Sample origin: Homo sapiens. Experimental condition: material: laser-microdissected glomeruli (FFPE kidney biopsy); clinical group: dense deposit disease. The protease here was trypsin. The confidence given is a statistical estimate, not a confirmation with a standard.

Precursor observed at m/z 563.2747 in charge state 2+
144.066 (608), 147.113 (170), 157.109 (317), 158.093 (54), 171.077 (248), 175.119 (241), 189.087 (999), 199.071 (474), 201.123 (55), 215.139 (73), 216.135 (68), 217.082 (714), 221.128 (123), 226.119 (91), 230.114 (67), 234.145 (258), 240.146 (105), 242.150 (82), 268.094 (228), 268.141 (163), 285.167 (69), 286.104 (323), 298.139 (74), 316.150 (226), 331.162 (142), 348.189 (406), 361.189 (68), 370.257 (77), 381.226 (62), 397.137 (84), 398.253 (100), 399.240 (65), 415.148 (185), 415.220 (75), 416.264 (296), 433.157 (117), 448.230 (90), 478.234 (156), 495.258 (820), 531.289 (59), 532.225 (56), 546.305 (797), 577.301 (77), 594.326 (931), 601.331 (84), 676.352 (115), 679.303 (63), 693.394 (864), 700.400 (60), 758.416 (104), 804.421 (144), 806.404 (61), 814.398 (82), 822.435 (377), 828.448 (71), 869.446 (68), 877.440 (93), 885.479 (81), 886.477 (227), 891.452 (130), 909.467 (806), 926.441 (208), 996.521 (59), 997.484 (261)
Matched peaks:
  147.113 y1
  234.145 y2
  348.189 y3
  495.258 y4
  594.326 y5
  693.394 y6
  822.435 y7
  909.467 y8
  217.082 b2
  433.157 b4
  532.225 b5
  216.135 y2-H2O
  331.162 y3-NH3
  478.234 y4-NH3
  577.301 y5-NH3
  804.421 y7-H2O
  891.452 y8-H2O
  199.071 b2-H2O
  286.104 b3-H2O
  415.148 b4-H2O
  189.087 a2
  298.139 internal SEV-H2O
  316.150 internal SEV
  361.189 internal VFN
  415.220 internal SEVV
Peptide candidates:
1. DTSEVVFNSK | near certain
Modifications: none
Formula: C48H76N12O19
Monoisotopic mass: 1124.5350 Da
Error: -0.1 ppm
Bond coverage: 8 of 9
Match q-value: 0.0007
Neutral mass: 1124.535 Da
Specificity: one end was not made by the enzyme
Order not shown by the fragments: D1-T2